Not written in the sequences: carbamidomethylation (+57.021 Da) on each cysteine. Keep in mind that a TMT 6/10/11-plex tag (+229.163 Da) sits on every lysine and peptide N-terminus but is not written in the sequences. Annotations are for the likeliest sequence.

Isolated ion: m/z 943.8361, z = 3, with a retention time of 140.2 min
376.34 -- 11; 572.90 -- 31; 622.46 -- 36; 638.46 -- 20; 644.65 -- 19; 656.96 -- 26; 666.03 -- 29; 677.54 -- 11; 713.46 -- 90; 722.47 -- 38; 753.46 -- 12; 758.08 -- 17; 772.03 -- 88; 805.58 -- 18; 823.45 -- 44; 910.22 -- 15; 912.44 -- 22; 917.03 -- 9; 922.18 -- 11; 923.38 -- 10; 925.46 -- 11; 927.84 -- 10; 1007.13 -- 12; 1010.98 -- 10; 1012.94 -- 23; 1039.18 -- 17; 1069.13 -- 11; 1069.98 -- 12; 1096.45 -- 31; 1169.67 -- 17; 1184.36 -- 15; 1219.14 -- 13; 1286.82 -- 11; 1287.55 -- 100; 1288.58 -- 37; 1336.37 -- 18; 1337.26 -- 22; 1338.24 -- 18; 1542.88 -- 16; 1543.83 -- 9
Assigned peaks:
376.34 → y1
572.90 → b7^2+
622.46 → b8^2+
644.65 → y10^2+
666.03 → b9^2+
713.46 → b10-H2O^2+
722.47 → b10^2+
772.03 → b11^2+
912.44 → y15^2+
1010.98 → b16-H2O^2+
1287.55 → y10
1288.58 → y10 iso1
1542.88 → b11
1543.83 → b11 iso1
Top hit: ENFCNIHVSLVPQLSATGEQK - very likely
Calculated mass: 2828.4897 Da
Protein match: CTP synthase 2 (CTPS2, Q9NRF8)
Position in protein: 173-193
Organism: Homo sapiens

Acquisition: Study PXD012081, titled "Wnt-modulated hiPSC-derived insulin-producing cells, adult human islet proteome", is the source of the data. Derived from Homo sapiens. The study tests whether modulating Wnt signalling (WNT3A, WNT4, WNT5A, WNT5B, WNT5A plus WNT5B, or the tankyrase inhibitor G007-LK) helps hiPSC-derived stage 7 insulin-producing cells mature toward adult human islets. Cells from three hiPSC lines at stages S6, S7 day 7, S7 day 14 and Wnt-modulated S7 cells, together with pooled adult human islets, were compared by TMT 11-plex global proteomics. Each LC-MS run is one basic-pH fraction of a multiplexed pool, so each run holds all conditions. Recorded for this sample: run type: fraction series; material: hiPSC-derived pancreatic endocrine cells and adult pancreatic islets (mixed in TMT pool); extract: basic pH reversed-phase peptide fraction. Cleavage enzyme: trypsin. The fragmentation method was CID, and the measurements were made on Orbitrap Fusion. Expect fragment mass errors of up to 0.5 m/z.